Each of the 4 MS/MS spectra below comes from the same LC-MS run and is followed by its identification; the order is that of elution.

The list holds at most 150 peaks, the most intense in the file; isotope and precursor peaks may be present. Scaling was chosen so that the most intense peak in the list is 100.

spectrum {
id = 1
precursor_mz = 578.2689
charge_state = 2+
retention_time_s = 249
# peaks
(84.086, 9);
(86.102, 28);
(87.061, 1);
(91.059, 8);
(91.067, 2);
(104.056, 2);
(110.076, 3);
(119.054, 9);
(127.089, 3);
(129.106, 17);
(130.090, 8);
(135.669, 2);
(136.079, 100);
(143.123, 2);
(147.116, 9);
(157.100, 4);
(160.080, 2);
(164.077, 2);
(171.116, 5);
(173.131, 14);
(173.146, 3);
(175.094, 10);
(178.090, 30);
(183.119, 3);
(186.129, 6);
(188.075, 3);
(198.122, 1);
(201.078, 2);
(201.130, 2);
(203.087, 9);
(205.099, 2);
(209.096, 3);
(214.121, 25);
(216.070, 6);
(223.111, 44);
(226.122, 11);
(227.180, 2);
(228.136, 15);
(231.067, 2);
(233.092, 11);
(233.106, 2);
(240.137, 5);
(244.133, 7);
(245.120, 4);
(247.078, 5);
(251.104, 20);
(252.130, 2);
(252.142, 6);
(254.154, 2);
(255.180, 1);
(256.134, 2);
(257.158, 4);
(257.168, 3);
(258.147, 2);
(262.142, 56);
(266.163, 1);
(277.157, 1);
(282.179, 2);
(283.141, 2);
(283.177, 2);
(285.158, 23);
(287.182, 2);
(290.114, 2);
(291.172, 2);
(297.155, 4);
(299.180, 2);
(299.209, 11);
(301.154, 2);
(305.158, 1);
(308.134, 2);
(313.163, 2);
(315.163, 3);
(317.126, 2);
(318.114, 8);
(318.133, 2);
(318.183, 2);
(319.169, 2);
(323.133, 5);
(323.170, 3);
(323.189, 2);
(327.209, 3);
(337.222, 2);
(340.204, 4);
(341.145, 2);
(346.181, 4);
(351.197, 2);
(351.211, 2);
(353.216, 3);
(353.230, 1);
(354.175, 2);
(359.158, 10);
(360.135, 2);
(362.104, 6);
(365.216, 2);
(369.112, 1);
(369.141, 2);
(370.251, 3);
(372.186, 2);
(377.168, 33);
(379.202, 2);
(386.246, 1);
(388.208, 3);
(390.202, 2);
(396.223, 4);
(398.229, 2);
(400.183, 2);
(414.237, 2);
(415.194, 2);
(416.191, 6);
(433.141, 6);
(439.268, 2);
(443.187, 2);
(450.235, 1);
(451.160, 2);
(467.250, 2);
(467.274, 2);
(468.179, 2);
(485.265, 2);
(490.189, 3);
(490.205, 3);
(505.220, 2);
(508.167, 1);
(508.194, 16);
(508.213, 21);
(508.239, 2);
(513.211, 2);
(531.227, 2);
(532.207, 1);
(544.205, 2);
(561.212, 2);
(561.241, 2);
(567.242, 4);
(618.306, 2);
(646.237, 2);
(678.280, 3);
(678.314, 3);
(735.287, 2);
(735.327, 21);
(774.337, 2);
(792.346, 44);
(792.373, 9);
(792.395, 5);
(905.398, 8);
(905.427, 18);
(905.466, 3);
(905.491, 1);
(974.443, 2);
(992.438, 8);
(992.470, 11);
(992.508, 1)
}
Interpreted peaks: 147.116 y1+ +K | 262.142 y2+ +D | 377.168 y3+ +D | 508.213 y4+ +M | 678.314 y6+ +VA | 735.327 y7+ +G | 792.346 y8+ +G | 905.427 y9+ +L | 992.470 y10+ +S | 251.104 b2+ +YS | 129.106 y1-H2O+ | 130.090 y1-NH3+ | 244.133 y2-H2O+ | 245.120 y2-NH3+ | 359.158 y3-H2O+ | 360.135 y3-NH3+ | 490.189 y4-H2O+ | 561.241 y5-H2O+ | 774.337 y8-H2O+ | 974.443 y10-H2O+ | 233.092 b2-H2O+ | 346.181 b3-H2O+ | 136.079 a1+ | 223.111 a2+ | 157.100 int. GV | 171.116 int. LG | 175.094 int. AM-CO | 203.087 int. AM | 214.121 int. GGV | 228.136 int. LGG | 240.137 int. SLG-H2O | 247.078 int. MD | 258.147 int. SLG | 285.158 int. GGVA | 315.163 int. SLGG | 318.114 int. AMD | 327.209 int. LGGV | 362.104 int. MDD | 433.141 int. AMDD
Likeliest peptide: YSLGGVAMDDK
Chance of being right: 0.99
Modifications: none

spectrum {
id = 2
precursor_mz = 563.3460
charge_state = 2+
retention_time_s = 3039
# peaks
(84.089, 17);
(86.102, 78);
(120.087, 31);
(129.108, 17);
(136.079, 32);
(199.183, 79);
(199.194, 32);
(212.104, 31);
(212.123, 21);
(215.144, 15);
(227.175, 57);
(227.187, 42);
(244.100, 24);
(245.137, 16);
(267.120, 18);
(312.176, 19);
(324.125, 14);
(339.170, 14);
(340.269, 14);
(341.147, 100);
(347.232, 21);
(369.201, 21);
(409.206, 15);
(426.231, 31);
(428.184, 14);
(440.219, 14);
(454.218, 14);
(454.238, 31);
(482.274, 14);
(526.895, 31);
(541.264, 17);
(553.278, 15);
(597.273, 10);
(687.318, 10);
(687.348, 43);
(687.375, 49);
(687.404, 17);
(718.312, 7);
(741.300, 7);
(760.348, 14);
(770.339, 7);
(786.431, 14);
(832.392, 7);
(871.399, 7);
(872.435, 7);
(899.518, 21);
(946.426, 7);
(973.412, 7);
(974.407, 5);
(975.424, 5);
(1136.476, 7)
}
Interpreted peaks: 347.232 y3+ +ISK | 687.375 y6+ +PNE | 786.431 y7+ +V | 899.518 y8+ +L | 227.175 b2+ +LI | 340.269 b3+ +L | 199.183 a2+ | 341.147 int. PNE | 440.219 int. VPNE | 454.238 int. PNEI | 541.264 int. PNEIS
Likeliest peptide: LILVPNEISK
Chance of being right: 0.90
Modifications: none
From protein: Dihydrofolate synthase/folylpolyglutamate synthase (F7218_02640, A0A7K1NZA1)
Species: Helicobacter pylori

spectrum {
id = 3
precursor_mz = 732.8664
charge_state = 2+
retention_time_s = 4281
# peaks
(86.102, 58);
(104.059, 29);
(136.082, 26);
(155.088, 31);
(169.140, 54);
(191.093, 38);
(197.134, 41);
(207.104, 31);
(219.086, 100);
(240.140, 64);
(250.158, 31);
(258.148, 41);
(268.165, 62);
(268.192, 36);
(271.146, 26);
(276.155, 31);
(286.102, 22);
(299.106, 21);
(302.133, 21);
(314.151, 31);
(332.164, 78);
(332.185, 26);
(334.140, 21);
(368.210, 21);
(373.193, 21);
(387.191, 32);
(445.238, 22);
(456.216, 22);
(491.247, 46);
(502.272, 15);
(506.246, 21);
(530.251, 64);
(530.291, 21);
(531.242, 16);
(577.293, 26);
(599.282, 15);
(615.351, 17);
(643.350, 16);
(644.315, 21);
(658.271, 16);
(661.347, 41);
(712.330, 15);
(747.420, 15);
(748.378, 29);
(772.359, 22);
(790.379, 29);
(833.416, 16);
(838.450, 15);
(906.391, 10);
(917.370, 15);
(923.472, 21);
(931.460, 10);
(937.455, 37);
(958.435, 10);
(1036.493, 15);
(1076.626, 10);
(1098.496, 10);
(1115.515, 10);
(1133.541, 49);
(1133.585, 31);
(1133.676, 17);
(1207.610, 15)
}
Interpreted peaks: 276.155 y2+ +EK | 491.247 y4+ +SQ | 661.347 y6+ +GI | 790.379 y7+ +E | 937.455 y8+ +F | 1133.585 y10+ +PV | 219.086 b2+ +M[Oxidation]A | 332.164 b3+ +I | 258.148 y2-H2O+ | 387.191 y3-NH3+ | 643.350 y6-H2O+ | 644.315 y6-NH3+ | 772.359 y7-H2O+ | 268.165 b3-CH4SO+ | 314.151 b3-H2O+ | 334.140 int. FEG
Likeliest peptide: M[Oxidation]AIPVFEGISQEK
Chance of being right: 0.99
Modifications: oxidation on M1
From protein: Bifunctional DNA-directed RNA polymerase subunit beta-beta' (rpoBC, O25806)
Species: Helicobacter pylori

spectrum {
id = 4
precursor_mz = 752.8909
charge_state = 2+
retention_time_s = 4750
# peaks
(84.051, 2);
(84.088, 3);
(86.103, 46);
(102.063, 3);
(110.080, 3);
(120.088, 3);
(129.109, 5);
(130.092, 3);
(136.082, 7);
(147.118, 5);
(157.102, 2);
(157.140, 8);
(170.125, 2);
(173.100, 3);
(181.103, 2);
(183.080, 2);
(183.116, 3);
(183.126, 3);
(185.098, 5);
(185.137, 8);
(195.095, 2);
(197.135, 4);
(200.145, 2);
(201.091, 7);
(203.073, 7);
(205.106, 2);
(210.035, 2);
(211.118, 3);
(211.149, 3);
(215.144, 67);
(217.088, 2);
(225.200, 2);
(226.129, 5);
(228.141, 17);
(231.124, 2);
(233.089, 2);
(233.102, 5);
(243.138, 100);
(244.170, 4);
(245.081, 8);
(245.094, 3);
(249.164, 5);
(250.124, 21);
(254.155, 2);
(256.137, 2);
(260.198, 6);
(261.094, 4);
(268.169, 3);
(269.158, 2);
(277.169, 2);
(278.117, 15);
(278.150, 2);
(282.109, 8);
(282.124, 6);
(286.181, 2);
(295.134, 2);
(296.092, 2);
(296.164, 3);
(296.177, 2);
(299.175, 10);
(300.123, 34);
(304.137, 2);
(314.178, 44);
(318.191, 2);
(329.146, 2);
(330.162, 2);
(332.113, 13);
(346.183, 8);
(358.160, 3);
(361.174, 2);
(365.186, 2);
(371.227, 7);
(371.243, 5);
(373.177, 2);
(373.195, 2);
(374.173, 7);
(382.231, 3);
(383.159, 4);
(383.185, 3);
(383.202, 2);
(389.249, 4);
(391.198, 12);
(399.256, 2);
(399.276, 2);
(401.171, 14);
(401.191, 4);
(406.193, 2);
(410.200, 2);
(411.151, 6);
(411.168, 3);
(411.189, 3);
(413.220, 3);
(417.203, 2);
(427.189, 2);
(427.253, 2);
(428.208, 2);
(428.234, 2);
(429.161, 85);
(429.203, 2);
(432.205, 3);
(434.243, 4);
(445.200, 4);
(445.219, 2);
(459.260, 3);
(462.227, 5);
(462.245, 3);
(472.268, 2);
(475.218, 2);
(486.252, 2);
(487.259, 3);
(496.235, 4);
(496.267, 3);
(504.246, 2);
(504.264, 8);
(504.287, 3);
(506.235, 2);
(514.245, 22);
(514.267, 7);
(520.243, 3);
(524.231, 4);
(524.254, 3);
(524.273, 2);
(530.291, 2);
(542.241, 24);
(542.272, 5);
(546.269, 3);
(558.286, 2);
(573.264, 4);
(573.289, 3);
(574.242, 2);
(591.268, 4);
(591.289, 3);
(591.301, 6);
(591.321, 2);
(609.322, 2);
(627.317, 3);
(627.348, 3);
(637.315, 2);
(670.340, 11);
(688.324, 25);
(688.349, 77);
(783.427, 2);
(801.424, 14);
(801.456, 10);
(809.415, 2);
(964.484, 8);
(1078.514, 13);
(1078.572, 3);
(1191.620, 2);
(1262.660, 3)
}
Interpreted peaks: 147.118 y1+ +K | 260.198 y2+ +I | 389.249 y3+ +E | 504.264 y4+ +D | 591.301 y5+ +S | 688.349 y6+ +P | 801.424 y7+ +L | 964.484 y8+ +Y | 1078.514 y9+ +N | 1191.620 y10+ +I | 1262.660 y11+ +A | 243.138 b2+ +IE | 314.178 b3+ +A | 427.253 b4+ +I | 371.227 y3-H2O+ | 486.252 y4-H2O+ | 487.259 y4-NH3+ | 573.289 y5-H2O+ | 670.340 y6-H2O+ | 783.427 y7-H2O+ | 296.164 b3-H2O+ | 524.254 b5-NH3+ | 215.144 a2+ | 286.181 a3+ | 399.256 a4+ | 282.109 int. PSD-H2O | 299.175 int. AIN | 300.123 int. PSD | 332.113 int. SDE | 358.160 int. DEI | 391.198 int. INY | 428.208 int. EAIN | 429.161 int. PSDE | 462.227 int. AINY | 504.287 int. INYL | 542.241 int. PSDEI
Likeliest peptide: IEAINYLPSDEIK
Chance of being right: 0.99
Modifications: none
From protein: Transcription termination factor Rho (rho, Q9ZLS9)
Species: Helicobacter pylori

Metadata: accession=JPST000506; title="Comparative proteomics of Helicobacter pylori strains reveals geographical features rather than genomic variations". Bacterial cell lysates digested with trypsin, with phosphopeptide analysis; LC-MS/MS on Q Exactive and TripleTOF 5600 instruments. The sample: organism: Helicobacter pylori. Protease: trypsin.